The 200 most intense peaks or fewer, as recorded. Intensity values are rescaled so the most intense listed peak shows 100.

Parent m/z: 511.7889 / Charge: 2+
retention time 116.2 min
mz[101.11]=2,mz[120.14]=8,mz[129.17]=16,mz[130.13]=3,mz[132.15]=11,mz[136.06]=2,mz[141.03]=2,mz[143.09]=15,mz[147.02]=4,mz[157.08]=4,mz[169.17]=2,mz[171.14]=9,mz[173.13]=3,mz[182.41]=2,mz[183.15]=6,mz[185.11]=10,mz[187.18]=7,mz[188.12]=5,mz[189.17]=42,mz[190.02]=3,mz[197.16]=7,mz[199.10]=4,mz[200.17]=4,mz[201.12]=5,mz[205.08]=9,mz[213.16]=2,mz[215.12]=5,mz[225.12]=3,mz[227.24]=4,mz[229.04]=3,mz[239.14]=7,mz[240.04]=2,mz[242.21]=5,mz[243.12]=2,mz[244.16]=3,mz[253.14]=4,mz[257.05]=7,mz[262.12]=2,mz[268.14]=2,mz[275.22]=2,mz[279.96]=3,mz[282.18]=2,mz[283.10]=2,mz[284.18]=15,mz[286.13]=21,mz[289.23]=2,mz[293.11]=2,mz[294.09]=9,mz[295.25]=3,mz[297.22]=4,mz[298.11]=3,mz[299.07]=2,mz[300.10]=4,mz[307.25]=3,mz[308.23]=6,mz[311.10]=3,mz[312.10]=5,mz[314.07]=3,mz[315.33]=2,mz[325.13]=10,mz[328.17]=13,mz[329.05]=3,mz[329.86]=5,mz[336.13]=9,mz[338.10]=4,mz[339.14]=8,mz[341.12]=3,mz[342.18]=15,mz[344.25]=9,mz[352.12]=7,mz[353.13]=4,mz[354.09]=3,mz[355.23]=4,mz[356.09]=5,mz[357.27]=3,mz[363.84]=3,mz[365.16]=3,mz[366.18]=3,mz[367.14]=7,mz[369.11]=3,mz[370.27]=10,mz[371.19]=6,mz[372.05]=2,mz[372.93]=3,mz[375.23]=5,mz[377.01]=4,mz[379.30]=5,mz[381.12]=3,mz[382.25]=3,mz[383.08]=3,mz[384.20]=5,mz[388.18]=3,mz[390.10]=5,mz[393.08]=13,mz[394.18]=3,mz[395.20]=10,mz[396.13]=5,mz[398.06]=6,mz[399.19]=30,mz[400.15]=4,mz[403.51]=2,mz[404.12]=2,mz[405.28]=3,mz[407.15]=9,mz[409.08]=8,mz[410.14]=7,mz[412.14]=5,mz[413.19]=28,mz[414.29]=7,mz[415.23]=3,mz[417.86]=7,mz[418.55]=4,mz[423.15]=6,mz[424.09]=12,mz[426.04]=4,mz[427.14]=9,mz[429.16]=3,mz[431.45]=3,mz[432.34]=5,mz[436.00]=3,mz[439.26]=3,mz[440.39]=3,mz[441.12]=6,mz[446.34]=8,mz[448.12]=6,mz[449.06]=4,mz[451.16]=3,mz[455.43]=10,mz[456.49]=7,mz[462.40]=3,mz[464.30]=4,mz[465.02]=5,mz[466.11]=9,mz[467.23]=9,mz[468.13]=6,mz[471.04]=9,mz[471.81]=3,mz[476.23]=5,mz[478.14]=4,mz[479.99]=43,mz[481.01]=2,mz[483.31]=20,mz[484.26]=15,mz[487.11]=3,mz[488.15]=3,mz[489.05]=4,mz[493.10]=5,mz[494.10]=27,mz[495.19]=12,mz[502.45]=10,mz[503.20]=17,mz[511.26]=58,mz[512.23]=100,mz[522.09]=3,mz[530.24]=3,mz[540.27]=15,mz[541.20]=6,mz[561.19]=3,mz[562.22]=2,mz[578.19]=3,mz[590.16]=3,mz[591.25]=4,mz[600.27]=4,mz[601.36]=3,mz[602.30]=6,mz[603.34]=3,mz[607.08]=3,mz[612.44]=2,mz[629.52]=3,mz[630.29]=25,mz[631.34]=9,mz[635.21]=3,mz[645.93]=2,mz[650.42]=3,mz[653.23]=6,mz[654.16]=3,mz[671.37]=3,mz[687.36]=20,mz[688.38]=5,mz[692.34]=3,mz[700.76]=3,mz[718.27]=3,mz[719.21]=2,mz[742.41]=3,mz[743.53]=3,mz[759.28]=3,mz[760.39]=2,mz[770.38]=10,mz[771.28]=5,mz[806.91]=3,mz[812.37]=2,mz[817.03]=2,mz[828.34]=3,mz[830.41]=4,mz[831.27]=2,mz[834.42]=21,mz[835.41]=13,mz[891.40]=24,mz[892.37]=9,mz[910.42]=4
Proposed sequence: KAGLLFGM[+15.9949]GL
Conf.: confident
Other possibilities: nothing close
Modifications: oxidation on M8
Formula: C47H79N11O12S
Calculated monoisotopic mass: 1021.5630 Da
Precursor error: +0.2 ppm
Matched intensity: 22%
Cleavages seen: 8 of 9
Peptide ends: one end was not made by the enzyme
Residues whose order the peaks leave open: K1-A2
Ion assignments:
101.11: a1+
132.15: y1+
183.15: b2-NH3+
189.17: y2+
200.17: b2+
239.14: b3-H2O+
257.05: b3+
336.13: y3+
342.18: a4+
352.12: b4-H2O+
370.27: b4+
393.08: y4+
394.18: y4+ iso1
483.31: b5+
540.27: y5+
541.20: y5+ iso1
612.44: b6-H2O+
630.29: b6+
631.34: b6+ iso1
653.23: y6+
654.16: y6+ iso1
687.36: b7+
688.38: b7+ iso1
834.42: b8+
835.41: b8+ iso1
891.40: b9+
892.37: b9+ iso1

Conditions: Proteolysis: trypsin. Fragmentation used: HCD. Fragment m/z values are accurate only to about 0.5.